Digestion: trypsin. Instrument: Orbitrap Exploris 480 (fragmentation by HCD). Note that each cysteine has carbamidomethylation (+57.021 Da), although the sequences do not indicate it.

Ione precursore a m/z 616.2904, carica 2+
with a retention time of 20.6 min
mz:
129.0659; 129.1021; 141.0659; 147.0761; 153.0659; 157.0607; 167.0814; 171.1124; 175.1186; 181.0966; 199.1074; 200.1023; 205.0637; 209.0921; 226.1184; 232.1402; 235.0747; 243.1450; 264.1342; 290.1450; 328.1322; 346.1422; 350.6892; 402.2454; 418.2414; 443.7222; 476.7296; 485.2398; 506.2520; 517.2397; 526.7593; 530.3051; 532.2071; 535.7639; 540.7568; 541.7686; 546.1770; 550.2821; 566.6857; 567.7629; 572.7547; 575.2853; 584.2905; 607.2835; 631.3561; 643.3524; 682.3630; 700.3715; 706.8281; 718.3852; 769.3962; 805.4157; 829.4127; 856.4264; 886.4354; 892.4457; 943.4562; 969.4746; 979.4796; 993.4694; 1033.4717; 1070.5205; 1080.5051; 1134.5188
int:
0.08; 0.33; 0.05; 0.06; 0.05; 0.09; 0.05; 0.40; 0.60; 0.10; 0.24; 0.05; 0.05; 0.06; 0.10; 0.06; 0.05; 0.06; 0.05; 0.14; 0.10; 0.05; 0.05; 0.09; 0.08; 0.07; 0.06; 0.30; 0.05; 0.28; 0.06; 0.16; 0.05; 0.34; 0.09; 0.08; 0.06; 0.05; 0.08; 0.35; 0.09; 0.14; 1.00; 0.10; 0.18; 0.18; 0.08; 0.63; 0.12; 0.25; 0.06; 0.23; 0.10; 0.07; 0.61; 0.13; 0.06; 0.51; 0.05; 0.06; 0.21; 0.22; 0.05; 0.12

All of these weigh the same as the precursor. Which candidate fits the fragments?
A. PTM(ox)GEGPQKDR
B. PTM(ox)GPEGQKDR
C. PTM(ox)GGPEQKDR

Select A (PTM(ox)GEGPQKDR).

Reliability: 99%
Assigned peaks:
171.1124 → a2
175.1186 → y1
181.0966 → b2-H2O
199.1074 → b2
205.0637 → M(ox)G internal
226.1184 → PQ internal
290.1450 → y2
328.1322 → b3-H2O
346.1422 → b3
350.6892 → y6^2
418.2414 → y3
443.7222 → y8^2
485.2398 → y9-CH4SO^2
517.2397 → y9^2
532.2071 → b5
535.7639 → y10-CH4SO^2
567.7629 → y10^2
584.2905 → p-CH4SO^2
607.2835 → p-H2O^2
643.3524 → y5
682.3630 → y6-H2O
700.3715 → y6
829.4127 → y7
886.4354 → y8
969.4746 → y9-CH4SO
1033.4717 → y9
1070.5205 → y10-CH4SO
1134.5188 → y10